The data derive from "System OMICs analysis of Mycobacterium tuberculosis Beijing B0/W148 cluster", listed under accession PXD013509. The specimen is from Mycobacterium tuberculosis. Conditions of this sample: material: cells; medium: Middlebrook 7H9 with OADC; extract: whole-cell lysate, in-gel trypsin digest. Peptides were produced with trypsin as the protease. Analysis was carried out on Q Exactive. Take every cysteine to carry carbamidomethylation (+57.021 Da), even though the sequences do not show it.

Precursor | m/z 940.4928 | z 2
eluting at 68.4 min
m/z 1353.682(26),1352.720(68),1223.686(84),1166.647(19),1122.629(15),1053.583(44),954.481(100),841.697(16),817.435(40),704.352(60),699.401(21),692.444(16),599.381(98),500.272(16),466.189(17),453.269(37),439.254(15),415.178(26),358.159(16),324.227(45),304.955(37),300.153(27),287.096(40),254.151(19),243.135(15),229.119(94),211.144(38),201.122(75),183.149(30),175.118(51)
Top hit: VEEGIEGLVHISELAER
Reliability: 0.99
Mods: none
Calculated mass: 1878.9687 Da
Share of listed intensity explained: 51%
Cleavages seen: 10 of 16
Precursor neutral mass: 1878.971 Da
Residues the ladder does not order: V1-E2, V9-H10, S12-E16
Marked peaks:
b2	229.12
y11	1223.69
a2	201.12
y12	1352.72
y6	704.35
y1	175.12
y9	1053.58
y7	817.44
int EGI	300.15
b4	415.18
y10	1166.65
b3	358.16
int IE	243.14